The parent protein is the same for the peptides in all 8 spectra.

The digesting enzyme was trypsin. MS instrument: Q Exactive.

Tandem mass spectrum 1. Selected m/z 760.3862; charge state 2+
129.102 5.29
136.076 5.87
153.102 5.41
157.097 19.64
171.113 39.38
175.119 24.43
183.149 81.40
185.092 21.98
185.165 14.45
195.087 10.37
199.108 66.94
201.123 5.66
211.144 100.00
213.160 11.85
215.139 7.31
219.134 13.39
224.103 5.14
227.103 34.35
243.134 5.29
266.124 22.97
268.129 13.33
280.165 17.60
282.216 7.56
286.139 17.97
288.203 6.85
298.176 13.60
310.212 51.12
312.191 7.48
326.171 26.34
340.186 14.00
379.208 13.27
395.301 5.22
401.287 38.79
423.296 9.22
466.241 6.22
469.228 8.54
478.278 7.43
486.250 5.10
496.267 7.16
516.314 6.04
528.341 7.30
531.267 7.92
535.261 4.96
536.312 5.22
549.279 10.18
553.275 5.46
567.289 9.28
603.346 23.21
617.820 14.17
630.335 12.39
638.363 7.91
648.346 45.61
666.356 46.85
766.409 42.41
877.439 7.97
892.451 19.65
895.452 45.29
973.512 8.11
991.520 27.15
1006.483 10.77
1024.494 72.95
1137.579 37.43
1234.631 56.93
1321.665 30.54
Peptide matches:
1. TPSPLEEYSDILR | near certain
Fragment assignments: Y immonium = 136.076 | int. PS-28 = 157.097 | a2 = 171.113 | y1 = 175.119 | int. PL-28 = 183.149 | int. PS = 185.092 | b2 = 199.108 | int. PL = 211.144 | int. LE-28 = 215.139 | int. LE = 243.134 | b3-18 = 268.129 | int. SPL-18 = 280.165 | b3 = 286.139 | y2 = 288.203 | int. SPL = 298.176 | int. PLE = 340.186 | y3 = 401.287 | int. PLEE = 469.228 | y4 = 516.314 | y5 = 603.346 | y10^2 = 617.820 | y6 = 766.409 | y7-18 = 877.439 | y7 = 895.452 | y8-18 = 1006.483 | y8 = 1024.494 | y9 = 1137.579 | y10 = 1234.631 | y11 = 1321.665

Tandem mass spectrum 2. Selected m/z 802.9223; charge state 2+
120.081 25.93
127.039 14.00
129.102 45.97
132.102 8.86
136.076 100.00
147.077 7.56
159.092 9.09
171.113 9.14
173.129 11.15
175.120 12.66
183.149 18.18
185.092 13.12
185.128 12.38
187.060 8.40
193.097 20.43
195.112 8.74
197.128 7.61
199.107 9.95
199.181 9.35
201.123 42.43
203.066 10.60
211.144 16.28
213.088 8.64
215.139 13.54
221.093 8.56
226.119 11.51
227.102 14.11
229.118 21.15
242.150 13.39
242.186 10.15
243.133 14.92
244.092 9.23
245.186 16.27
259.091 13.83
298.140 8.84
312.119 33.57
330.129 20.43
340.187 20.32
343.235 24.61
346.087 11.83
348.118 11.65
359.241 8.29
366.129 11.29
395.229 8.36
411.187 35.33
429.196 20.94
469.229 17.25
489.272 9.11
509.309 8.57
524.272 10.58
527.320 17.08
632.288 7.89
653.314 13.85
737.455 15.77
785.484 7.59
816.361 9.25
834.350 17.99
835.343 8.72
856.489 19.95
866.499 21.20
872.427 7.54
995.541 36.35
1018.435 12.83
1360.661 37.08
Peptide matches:
1. KLTPSPLEEYSDIL | near certain
Fragment assignments: y1 = 132.102 | Y immonium = 136.076 | b2 = 242.186 | y2 = 245.186 | int. PLE = 340.187 | b3 = 343.235 | int. YSD-18 = 348.118 | int. YSD = 366.129 | int. PSPL = 395.229 | int. PLEE = 469.229 | b9-18^2 = 489.272 | b5-18 = 509.309 | int. PSPLE = 524.272 | b5 = 527.320 | int. PLEEY = 632.288 | int. PSPLEE = 653.314 | b7 = 737.455 | b8 = 866.499 | b9 = 995.541 | b12 = 1360.661

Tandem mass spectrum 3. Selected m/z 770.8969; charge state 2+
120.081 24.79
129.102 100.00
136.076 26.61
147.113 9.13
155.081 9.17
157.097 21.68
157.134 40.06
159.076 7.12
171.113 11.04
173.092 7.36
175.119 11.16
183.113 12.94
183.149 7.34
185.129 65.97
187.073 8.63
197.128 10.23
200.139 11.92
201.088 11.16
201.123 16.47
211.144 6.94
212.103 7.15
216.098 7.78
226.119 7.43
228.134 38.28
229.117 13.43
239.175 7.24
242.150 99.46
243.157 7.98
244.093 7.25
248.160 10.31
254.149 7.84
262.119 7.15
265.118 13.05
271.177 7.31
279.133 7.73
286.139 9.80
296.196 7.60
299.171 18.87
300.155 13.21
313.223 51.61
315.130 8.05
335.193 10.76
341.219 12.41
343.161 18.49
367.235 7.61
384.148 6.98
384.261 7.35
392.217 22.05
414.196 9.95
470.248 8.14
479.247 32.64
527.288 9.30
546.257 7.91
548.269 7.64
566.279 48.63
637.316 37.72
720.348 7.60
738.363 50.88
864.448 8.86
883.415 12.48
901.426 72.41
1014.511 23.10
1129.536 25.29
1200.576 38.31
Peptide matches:
1. LAGVADIYTASSGSTK | near certain
Fragment assignments: y1-18 = 129.102 | Y immonium = 136.076 | y1 = 147.113 | int. TA-18 = 155.081 | int. GV = 157.097 | a2 = 157.134 | int. AS = 159.076 | int. VA = 171.113 | int. TA = 173.092 | b2 = 185.129 | int. AD = 187.073 | int. DI-28 = 201.123 | int. AGV = 228.134 | int. DI = 229.117 | b3 = 242.150 | y2 = 248.160 | int. YT = 265.118 | int. VAD = 286.139 | int. AGVA = 299.171 | int. ADI = 300.155 | a4 = 313.223 | y3 = 335.193 | b4 = 341.219 | int. GVAD = 343.161 | y4 = 392.217 | y5 = 479.247 | b6 = 527.288 | y6-18 = 548.269 | y6 = 566.279 | y7 = 637.316 | y8-18 = 720.348 | y8 = 738.363 | y9-18 = 883.415 | y9 = 901.426 | y10 = 1014.511 | y11 = 1129.536 | y12 = 1200.576

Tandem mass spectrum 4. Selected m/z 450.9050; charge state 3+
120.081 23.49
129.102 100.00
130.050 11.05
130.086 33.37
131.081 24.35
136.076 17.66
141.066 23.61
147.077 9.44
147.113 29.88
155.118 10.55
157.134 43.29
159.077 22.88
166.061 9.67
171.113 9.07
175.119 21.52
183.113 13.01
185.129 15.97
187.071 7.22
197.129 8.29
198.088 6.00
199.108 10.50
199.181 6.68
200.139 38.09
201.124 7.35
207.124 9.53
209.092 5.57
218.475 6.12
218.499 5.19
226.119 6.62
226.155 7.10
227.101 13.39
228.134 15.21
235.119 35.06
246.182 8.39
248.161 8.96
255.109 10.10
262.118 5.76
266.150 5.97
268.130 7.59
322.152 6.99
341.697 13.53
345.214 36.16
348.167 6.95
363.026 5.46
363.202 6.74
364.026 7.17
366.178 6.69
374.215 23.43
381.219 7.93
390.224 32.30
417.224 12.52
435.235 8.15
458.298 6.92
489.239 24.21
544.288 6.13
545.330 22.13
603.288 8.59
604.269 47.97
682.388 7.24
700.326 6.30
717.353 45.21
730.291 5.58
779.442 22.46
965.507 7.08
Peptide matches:
1. GTNLGEPHSLPTK | near certain
Fragment assignments: y1-18 = 129.102 | y1-17 = 130.086 | a2 = 131.081 | b2-18 = 141.066 | y1 = 147.113 | b2 = 159.077 | y2 = 248.161 | b3-18 = 255.109 | int. PHS = 322.152 | y6^2 = 341.697 | y3 = 345.214 | y7-18^2 = 381.219 | y7^2 = 390.224 | int. PHSL = 435.235 | y4 = 458.298 | y5 = 545.330 | y6 = 682.388 | y7 = 779.442 | y9 = 965.507

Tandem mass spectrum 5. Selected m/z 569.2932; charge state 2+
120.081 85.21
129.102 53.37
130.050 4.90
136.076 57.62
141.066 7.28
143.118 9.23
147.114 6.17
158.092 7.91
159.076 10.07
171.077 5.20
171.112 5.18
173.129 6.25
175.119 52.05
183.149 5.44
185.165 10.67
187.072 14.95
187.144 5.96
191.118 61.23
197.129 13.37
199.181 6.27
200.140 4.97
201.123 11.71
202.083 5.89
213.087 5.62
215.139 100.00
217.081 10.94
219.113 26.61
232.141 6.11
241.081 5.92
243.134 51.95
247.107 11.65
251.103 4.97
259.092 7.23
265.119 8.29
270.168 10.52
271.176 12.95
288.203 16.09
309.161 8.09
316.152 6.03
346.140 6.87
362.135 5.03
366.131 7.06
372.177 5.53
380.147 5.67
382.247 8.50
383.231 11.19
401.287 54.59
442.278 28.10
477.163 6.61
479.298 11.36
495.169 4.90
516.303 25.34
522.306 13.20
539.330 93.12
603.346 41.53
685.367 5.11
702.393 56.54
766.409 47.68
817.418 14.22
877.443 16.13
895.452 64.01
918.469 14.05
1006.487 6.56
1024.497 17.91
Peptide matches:
1. LEEYSDILR | near certain
Fragment assignments: Y immonium = 136.076 | y1-17 = 158.092 | y1 = 175.119 | a2 = 215.139 | int. EE-18 = 241.081 | b2 = 243.134 | int. YS = 251.103 | int. EE = 259.092 | y2-17 = 271.176 | y2 = 288.203 | int. SDI = 316.152 | int. EYS-18 = 362.135 | int. YSD = 366.131 | b3 = 372.177 | int. EYS = 380.147 | y3 = 401.287 | int. EYSD = 495.169 | y5 = 603.346 | y6 = 766.409 | y7-18 = 877.443 | y7 = 895.452 | y8-18 = 1006.487 | y8 = 1024.497

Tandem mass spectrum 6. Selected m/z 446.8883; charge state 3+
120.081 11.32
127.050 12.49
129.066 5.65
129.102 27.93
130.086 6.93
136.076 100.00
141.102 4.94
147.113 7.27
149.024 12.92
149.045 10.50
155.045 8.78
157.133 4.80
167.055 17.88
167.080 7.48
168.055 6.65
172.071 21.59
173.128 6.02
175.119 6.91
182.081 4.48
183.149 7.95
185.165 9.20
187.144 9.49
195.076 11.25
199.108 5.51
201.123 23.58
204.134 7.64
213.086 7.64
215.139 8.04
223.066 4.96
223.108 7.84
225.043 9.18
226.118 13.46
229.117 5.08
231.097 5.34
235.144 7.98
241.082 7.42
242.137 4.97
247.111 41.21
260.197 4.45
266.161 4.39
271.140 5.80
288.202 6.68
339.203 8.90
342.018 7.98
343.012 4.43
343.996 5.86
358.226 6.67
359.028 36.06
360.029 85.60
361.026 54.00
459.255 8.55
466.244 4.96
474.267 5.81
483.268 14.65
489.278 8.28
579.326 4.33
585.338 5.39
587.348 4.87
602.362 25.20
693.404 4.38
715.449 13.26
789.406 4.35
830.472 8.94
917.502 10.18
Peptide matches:
1. EEYSDILREGK | near certain
Fragment assignments: y1-18 = 129.102 | y1-17 = 130.086 | Y immonium = 136.076 | y1 = 147.113 | y2 = 204.134 | a2 = 231.097 | b2-18 = 241.082 | y6^2 = 358.226 | y8^2 = 459.255 | y4 = 489.278 | y5-17 = 585.338 | y5 = 602.362 | y6 = 715.449 | y7 = 830.472 | y8 = 917.502

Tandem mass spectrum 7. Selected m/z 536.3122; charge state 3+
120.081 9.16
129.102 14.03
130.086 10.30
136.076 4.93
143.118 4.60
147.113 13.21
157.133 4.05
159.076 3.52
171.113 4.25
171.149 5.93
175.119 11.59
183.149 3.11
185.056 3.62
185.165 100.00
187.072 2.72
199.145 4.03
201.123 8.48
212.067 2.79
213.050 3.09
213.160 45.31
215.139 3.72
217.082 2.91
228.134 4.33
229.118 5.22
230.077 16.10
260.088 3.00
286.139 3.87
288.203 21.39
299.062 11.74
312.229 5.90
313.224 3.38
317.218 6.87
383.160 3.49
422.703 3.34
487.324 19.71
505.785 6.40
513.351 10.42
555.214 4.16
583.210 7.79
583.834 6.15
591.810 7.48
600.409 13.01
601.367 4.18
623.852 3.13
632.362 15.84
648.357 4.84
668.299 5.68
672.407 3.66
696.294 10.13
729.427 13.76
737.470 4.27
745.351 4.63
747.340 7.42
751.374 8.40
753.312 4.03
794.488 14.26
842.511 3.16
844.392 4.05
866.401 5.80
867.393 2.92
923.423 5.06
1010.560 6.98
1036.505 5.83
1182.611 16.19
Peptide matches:
1. IVVIGDSEGHIGLGIK | near certain
Fragment assignments: y1-18 = 129.102 | y1-17 = 130.086 | int. IG-28 = 143.118 | y1 = 147.113 | int. EG-28 = 159.076 | int. IG = 171.113 | int. VV-28 = 171.149 | a2 = 185.165 | int. EG = 187.072 | int. VV = 199.145 | b2 = 213.160 | int. SE = 217.082 | int. GLG = 228.134 | int. GDS = 260.088 | int. IGD = 286.139 | b3 = 312.229 | y3 = 317.218 | y5 = 487.324 | y10^2 = 505.785 | y12^2 = 591.810 | y6 = 600.409 | y13^2 = 648.357 | y7 = 737.470 | y8 = 794.488 | y10 = 1010.560 | y12 = 1182.611

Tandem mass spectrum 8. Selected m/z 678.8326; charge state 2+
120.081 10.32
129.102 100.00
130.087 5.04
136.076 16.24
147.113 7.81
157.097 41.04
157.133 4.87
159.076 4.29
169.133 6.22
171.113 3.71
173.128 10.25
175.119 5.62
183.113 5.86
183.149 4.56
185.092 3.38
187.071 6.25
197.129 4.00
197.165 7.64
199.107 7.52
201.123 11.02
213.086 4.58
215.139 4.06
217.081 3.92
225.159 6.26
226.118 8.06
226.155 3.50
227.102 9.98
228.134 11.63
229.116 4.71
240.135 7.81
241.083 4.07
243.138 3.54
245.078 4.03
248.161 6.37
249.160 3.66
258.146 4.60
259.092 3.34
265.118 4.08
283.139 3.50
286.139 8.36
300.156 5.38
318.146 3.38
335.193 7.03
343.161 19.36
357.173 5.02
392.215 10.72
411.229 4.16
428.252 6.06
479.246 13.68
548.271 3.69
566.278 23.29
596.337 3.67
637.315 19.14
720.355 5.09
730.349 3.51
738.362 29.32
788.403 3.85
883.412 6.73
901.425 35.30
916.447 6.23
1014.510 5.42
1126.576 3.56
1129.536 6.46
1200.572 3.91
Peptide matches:
1. GVADIYTASSGSTK | near certain
Fragment assignments: a2 = 129.102 | y1-17 = 130.087 | Y immonium = 136.076 | y1 = 147.113 | b2 = 157.097 | int. AS = 159.076 | int. VA = 171.113 | int. AD = 187.071 | int. DI-28 = 201.123 | b3 = 228.134 | int. DI = 229.116 | y2 = 248.161 | int. YT = 265.118 | int. VAD = 286.139 | int. ADI = 300.156 | y3 = 335.193 | b4 = 343.161 | y4 = 392.215 | y5 = 479.246 | y6-18 = 548.271 | y6 = 566.278 | y7 = 637.315 | b7 = 720.355 | y8 = 738.362 | y9-18 = 883.412 | y9 = 901.425 | y10 = 1014.510 | y11 = 1129.536 | y12 = 1200.572

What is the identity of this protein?
Small ribosomal subunit protein uS5 (AA0117_g2413, A0A177E3F8, Alternaria alternata).

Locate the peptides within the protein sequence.
IVVIGDSEGHIGLGIK (108-123), GTNLGEPHSLPTK (152-164), LAGVADIYTASSGSTK (197-212), GVADIYTASSGSTK (199-212), KLTPSPLEEYSDIL (241-254), TPSPLEEYSDILR (243-255), LEEYSDILR (247-255), EEYSDILREGK (248-258).

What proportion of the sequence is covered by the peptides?
They cover 24% of the protein, 63 of its 260 residues.